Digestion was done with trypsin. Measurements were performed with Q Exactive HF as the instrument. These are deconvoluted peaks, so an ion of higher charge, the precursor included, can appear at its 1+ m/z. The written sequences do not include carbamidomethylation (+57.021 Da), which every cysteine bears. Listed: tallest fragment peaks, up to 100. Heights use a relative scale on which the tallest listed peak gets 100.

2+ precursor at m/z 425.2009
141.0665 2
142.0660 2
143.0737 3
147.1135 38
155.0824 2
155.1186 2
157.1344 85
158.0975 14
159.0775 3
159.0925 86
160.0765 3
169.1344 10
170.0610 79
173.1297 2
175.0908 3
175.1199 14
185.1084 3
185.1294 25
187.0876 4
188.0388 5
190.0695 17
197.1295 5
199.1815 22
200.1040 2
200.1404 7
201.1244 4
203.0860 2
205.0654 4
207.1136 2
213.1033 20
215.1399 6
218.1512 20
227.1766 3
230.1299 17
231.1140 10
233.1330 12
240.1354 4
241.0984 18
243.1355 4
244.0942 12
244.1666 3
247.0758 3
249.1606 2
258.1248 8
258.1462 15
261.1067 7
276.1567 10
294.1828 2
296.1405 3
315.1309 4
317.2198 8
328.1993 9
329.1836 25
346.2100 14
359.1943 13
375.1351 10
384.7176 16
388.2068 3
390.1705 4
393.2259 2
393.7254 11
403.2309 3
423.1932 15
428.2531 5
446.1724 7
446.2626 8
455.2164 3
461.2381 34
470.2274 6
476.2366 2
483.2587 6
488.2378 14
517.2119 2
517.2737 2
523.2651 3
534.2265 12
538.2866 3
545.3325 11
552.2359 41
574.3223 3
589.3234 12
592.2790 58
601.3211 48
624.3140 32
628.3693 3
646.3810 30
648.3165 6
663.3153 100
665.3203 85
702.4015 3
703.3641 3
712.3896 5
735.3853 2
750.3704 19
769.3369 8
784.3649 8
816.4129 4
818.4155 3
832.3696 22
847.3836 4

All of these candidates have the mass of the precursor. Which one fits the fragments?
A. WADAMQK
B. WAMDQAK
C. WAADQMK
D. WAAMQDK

B, i.e. WAMDQAK.

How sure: firm, 99%
Marked peaks: 147.1135 (y1) | 159.0925 (W immonium) | 200.1404 (y2-H2O) | 201.1244 (y2-NH3) | 218.1512 (y2) | 230.1299 (a2) | 258.1248 (b2) | 315.1309 (int DQA) | 328.1993 (y3-H2O) | 329.1836 (y3-NH3) | 346.2100 (y3) | 375.1351 (int MDQ) | 446.1724 (int AMDQ) | 461.2381 (y4) | 592.2790 (y5) | 663.3153 (y6)